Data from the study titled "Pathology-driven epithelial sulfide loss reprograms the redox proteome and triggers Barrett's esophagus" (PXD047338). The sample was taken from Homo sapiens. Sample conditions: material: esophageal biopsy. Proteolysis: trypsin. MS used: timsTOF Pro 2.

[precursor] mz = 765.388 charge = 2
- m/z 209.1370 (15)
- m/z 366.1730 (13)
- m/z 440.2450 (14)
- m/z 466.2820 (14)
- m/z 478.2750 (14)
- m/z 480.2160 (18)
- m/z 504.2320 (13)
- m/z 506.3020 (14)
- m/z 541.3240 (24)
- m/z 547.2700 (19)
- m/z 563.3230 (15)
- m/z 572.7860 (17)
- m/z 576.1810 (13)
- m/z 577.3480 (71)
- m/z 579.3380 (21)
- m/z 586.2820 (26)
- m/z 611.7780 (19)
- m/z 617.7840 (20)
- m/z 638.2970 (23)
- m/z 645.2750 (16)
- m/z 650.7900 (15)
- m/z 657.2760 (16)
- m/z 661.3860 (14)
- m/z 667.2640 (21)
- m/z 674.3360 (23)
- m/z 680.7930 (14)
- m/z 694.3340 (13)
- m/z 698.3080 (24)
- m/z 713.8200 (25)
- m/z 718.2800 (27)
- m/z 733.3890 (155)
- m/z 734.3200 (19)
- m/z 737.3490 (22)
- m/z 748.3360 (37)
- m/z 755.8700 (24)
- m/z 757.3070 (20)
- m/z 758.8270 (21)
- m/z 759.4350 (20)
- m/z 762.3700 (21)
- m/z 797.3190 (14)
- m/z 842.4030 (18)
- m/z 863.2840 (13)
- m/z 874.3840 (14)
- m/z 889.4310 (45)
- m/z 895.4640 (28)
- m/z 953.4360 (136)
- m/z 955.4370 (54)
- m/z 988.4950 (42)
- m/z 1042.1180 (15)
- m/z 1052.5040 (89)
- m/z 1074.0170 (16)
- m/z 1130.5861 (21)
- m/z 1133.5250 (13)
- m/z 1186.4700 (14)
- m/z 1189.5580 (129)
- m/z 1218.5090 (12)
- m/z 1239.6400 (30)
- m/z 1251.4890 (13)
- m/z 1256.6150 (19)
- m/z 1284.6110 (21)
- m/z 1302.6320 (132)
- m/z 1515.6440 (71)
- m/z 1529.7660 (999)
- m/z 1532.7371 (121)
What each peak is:
1529.7660  parent
733.3890  parent-64^2+
953.4360  y9
1302.6320  y12
1189.5580  y11
1052.5040  y10
577.3480  b5
889.4310  y9-64
988.4950  y10-64
586.2820  y11-18^2+
737.3490  y7
1284.6110  y12-18
480.2160  y4
478.2750  b4
What it could be:
- NLLHVTDTGVGM(ox)TR (prob. 0.90)
PTMs: oxidation on M12
Calculated monoisotopic mass: 1528.7668 Da
Explained intensity: 63%
Cleavages seen: 6 of 13
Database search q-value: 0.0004
Species: Homo sapiens
Order not fixed by the main ion series: N1-L2, T6-D7, T8-V10, G11-R14